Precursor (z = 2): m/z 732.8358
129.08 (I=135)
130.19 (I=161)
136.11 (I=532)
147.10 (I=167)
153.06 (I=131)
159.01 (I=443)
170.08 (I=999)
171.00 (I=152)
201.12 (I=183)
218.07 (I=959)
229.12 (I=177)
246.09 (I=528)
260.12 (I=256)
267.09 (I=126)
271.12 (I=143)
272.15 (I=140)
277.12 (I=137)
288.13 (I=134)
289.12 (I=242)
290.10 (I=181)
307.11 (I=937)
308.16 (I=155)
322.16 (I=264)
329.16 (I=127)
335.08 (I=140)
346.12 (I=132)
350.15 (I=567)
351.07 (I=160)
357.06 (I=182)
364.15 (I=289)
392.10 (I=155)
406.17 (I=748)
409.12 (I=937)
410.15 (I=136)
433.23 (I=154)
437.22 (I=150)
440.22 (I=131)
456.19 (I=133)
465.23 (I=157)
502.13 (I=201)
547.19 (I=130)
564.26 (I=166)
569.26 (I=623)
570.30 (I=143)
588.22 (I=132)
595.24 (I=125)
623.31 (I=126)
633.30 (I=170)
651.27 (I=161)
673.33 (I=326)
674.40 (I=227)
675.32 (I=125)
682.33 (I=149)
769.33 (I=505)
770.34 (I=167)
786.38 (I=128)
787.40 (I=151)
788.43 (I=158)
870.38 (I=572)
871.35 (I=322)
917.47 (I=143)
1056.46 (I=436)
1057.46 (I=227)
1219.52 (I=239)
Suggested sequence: NMYWTSLYVC[+57.0215]K
Confidence in the match: confident, 99%
Mods: carbamidomethylation on C10
Formula: C67H97N15O18S2
Theoretical neutral mass: 1463.6577 Da
Precursor mass error: -0.5 ppm
Bonds covered: 9 of 10
Stretches of unproven order: N1-M2
What each peak is:
  129.08 y1-H2O
  136.11 imm Y
  147.10 y1
  159.01 imm W
  218.07 a2
  229.12 b2-NH3
  246.09 b2
  289.12 y2-H2O
  307.11 y2
  392.10 b3-NH3
  406.17 y3
  409.12 b3
  410.15 b3 iso1
  569.26 y4
  570.30 y4 iso1
  595.24 b4
  682.33 y5
  769.33 y6
  770.34 y6 iso1
  870.38 y7
  871.35 y7 iso1
  1056.46 y8
  1057.46 y8 iso1
  1219.52 y9

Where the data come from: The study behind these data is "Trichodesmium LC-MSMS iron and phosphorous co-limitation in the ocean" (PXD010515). Biological source: Trichodesmium erythraeum IMS101. The sample: strain: IMS101. The digest was prepared with trypsin. These spectra were measured on Orbitrap Fusion. Low-resolution MS/MS; allow 0.5 m/z on fragment masses.